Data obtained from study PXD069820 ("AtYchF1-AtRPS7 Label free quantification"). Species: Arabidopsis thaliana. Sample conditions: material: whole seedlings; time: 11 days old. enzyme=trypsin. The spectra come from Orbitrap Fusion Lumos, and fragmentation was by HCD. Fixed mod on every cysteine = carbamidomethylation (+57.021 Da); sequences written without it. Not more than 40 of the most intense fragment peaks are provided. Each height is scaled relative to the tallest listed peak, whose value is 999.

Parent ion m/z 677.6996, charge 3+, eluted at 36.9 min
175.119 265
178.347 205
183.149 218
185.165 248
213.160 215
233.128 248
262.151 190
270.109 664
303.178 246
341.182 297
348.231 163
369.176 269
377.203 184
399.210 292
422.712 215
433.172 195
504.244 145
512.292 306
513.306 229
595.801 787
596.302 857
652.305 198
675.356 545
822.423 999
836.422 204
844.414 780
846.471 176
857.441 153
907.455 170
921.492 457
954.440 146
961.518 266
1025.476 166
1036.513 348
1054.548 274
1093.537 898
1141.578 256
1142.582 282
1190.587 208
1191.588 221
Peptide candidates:
#1 LRKDPLESMDSGILVTEK (tentative)
Ion assignments:
175.119 265 unassigned
178.347 205 unassigned
183.149 218 unassigned
185.165 248 unassigned
213.160 215 unassigned
233.128 248 unassigned
262.151 190 unassigned
270.109 664 unassigned
303.178 246 unassigned
341.182 297 unassigned
348.231 163 unassigned
369.176 269 unassigned
377.203 184 y3
399.210 292 unassigned
422.712 215 unassigned
433.172 195 unassigned
504.244 145 unassigned
512.292 306 unassigned
513.306 229 b4
595.801 787 unassigned
596.302 857 unassigned
652.305 198 unassigned
675.356 545 unassigned
822.423 999 unassigned
836.422 204 unassigned
844.414 780 unassigned
846.471 176 unassigned
857.441 153 unassigned
907.455 170 unassigned
921.492 457 unassigned
954.440 146 unassigned
961.518 266 y9
1025.476 166 unassigned
1036.513 348 unassigned
1054.548 274 unassigned
1093.537 898 unassigned
1141.578 256 unassigned
1142.582 282 unassigned
1190.587 208 unassigned
1191.588 221 unassigned